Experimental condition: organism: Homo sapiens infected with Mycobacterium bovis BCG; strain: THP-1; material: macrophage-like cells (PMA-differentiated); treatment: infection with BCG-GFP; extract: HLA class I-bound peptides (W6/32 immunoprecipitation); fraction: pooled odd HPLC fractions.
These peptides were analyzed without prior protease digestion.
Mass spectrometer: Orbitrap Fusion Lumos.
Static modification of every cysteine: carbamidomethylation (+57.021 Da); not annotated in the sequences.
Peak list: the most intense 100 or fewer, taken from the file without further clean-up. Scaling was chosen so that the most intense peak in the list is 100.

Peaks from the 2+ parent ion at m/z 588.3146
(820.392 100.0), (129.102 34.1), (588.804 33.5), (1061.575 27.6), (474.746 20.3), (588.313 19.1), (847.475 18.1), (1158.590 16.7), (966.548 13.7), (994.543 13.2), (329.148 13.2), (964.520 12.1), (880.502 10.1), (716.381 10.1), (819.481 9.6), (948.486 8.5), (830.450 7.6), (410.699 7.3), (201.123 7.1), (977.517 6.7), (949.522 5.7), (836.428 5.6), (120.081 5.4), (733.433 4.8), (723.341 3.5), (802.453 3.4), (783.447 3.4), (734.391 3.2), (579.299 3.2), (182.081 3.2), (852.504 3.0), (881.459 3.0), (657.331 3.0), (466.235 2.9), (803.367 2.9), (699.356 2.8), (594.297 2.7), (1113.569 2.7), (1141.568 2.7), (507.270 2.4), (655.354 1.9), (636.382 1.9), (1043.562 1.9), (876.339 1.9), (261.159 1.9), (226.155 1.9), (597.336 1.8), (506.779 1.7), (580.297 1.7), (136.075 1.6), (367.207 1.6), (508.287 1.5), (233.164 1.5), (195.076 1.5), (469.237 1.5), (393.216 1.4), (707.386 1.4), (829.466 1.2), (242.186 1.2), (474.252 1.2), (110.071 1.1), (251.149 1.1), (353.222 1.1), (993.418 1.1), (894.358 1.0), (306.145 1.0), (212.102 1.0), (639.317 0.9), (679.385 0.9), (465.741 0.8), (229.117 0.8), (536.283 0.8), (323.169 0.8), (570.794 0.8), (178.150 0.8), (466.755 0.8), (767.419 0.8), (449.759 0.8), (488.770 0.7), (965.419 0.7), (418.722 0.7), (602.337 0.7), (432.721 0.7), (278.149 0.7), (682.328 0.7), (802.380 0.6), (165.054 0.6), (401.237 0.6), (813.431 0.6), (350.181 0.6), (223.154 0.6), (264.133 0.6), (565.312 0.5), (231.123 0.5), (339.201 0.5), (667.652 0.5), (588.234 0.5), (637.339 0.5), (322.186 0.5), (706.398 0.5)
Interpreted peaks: 182.081 (y1+) | 329.148 (y2+) | 707.386 (y5+) | 836.428 (y6+) | 964.520 (y7+) | 1061.575 (y8+) | 212.102 (b2+) | 469.237 (b4+) | 597.336 (b5+) | 734.391 (b6+) | 847.475 (b7+) | 994.543 (b8+) | 474.252 (y7-NH3++) | 1043.562 (y8-H2O+) | 195.076 (b2-NH3+) | 322.186 (b3-H2O+) | 323.169 (b3-NH3+) | 716.381 (b6-H2O+) | 829.466 (b7-H2O+) | 830.450 (b7-NH3+) | 977.517 (b8-NH3+) | 488.770 (b8-H2O++) | 706.398 (a6+) | 819.481 (a7+) | 966.548 (a8+) | 588.313 (precursor++) | 508.287 (int. EKHI) | 733.433 (int. PKEKHI) | 110.071 (imm(H)) | 120.081 (imm(F)) | 136.075 (imm(Y))
Interpretation: NPKEKHIFY
Chance of being right: 99%
Error: +1.0 ppm
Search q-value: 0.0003
Protein match: DNA excision repair protein ERCC-6-like 2 (ERCC6L2, Q5T890)
Location: 856-864